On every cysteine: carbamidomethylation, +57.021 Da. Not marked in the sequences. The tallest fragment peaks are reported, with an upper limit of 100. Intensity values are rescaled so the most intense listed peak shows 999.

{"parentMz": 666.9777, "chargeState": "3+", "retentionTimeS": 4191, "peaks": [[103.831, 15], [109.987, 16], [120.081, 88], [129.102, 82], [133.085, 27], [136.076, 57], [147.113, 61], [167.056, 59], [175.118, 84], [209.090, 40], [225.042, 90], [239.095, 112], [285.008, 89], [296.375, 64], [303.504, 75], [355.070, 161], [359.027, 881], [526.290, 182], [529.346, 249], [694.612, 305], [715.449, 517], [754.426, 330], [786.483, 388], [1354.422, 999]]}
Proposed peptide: VM(ox)DITDEDMM(ox)ASVIAGIR (unlikely, 25%) / VM(ox)DITDEDM(ox)MASVIAGIR (unlikely, 20%) / VMDITDEDM(ox)M(ox)ASVIAGIR (unlikely, 15%)
Observed mass: 1997.911 Da
Fragment assignments, assuming the first:
175.118 y1
529.346 y5
715.449 y7
786.483 y8

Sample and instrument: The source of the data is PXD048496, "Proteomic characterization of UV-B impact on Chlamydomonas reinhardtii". The sample derives from Chlamydomonas reinhardtii. The proteins were cleaved with trypsin. Measurements were performed with Q Exactive HF as the instrument.